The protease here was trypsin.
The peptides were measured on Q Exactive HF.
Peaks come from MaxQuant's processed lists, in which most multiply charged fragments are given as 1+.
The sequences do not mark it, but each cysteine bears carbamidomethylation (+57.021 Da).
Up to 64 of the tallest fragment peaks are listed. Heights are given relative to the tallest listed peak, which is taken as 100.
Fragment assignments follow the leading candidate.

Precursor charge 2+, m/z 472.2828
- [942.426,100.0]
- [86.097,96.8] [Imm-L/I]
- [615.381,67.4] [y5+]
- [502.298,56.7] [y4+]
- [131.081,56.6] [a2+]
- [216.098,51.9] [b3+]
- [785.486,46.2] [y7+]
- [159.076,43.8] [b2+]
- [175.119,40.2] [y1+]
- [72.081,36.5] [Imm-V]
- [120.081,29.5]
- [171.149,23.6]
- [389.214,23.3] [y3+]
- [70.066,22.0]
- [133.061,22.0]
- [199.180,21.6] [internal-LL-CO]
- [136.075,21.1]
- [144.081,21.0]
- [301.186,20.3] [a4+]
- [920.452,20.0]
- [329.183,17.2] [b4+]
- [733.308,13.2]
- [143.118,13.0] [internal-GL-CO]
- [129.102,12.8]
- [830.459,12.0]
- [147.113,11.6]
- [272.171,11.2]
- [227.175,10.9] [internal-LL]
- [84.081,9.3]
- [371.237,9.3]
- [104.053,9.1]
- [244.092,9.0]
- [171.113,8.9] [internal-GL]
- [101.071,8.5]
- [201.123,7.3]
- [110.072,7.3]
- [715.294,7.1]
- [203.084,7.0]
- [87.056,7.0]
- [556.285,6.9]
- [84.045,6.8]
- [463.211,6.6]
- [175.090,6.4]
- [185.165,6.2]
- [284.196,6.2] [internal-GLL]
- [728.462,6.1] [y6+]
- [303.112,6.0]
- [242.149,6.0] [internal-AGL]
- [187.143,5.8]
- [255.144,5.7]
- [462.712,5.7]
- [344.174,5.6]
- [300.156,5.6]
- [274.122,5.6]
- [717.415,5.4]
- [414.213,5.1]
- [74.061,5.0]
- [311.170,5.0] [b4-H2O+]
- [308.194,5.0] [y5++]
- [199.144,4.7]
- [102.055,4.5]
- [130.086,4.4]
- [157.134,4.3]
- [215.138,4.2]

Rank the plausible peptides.
SAGLLLVDR
Est. probability: 0.99
Competing matches: nothing close

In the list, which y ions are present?
y1, y3, y4, y5, y6 and y7.